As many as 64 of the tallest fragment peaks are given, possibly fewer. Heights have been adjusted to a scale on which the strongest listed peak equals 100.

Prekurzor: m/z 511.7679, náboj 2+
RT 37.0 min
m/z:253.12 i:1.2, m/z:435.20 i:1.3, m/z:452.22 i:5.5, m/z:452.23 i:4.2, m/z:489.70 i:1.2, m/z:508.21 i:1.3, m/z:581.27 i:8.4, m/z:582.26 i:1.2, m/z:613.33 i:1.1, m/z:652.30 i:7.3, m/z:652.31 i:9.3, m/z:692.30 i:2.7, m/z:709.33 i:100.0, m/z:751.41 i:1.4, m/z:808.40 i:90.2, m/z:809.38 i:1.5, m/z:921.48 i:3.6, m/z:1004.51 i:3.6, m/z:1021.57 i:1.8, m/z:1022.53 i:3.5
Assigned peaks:
452.22 → y3
581.27 → y4
652.31 → y5
709.33 → y6
808.40 → y7
921.48 → y8
435.20 → y3-NH3
692.30 → y6-NH3
1022.53 → p
Proposed peptides:
* TLVGAEYNR | 0.99
Mods: none | Formula: C44H71N13O15 | Monoisotopic mass: 1021.5193 Da | Explained intensity: 90% | Cleavages seen: 6 of 8 | Observed mass: 1021.521 Da | Order not fixed by the main ion series: Y7-R9

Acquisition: Digest: trypsin. Mass spectrometer used: timsTOF HT.